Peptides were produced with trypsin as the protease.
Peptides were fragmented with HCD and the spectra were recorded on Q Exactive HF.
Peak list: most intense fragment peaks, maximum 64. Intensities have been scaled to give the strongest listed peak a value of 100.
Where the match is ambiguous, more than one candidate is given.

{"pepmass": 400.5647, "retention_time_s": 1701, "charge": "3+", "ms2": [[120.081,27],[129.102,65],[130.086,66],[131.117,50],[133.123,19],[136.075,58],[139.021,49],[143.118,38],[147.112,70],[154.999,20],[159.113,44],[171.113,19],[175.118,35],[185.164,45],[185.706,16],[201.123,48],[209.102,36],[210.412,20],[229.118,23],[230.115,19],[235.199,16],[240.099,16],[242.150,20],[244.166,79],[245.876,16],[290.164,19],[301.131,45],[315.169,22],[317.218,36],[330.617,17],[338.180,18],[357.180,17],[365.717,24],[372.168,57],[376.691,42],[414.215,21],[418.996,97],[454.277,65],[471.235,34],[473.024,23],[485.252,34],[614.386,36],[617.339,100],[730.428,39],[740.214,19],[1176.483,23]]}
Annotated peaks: y5 at 617.339, y1 at 147.112, y1-NH3 at 130.086, y1-H2O at 129.102, y4 at 454.277, Y immonium at 136.075, int YHA at 372.168, y3++ at 159.113, y6 at 730.428, y3 at 317.218, int YHAV at 471.235, int IYHA at 485.252, y6++ at 365.717, int IYH at 414.215, b2 at 242.150
Call: IQEVIYHAVK (near certain)
Matched intensity: 43%
Bond coverage: 6 of 9
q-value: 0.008
Residues whose order the peaks leave open: I1-Q2, E3-V4, A8-V9